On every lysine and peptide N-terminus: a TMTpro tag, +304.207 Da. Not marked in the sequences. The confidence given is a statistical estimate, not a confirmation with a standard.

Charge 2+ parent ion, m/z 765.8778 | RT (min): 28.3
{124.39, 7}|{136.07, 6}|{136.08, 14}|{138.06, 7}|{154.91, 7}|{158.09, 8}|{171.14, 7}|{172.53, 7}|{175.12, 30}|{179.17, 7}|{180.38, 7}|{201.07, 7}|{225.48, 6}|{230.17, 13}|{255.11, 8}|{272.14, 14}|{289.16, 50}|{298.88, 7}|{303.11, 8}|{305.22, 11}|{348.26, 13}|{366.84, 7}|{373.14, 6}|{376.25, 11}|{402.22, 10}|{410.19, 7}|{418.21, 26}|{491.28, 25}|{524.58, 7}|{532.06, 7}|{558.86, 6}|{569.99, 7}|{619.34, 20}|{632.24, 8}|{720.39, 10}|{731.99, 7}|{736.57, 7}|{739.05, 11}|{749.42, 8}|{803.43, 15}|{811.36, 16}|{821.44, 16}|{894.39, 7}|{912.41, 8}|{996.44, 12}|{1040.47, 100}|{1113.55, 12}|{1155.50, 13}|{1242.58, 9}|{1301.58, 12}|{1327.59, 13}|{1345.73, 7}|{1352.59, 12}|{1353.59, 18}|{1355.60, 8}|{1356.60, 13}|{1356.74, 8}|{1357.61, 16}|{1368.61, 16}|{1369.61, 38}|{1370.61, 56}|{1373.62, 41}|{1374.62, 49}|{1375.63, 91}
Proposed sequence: ADGATTYEENR - confident
Monoisotopic mass: 1529.7283 Da
Cleavages seen: 8 of 10
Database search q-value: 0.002
Protein match: Sphingosine kinase 2 (Sphk2, Q9JIA7)
Protein positions: 102-112
Peaks accounted for:
136.08	immonium Y
158.09	y1-NH3
175.12	y1
272.14	y2-NH3
289.16	y2
305.22	whole tag
348.26	a1
376.25	b1
418.21	y3
491.28	b2
619.34	b4
720.39	b5
803.43	b6-H2O
811.36	y6
821.44	b6
894.39	y7-H2O
912.41	y7
1040.47	y9
1113.55	b8
1155.50	y10
1242.58	b9

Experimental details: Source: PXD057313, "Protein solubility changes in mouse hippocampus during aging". The sample was obtained from Mus musculus. Sample details: run type: fraction series; material: hippocampus; fraction: 13. Protein cleavage by trypsin. Acquired on Orbitrap Exploris 480 with HCD.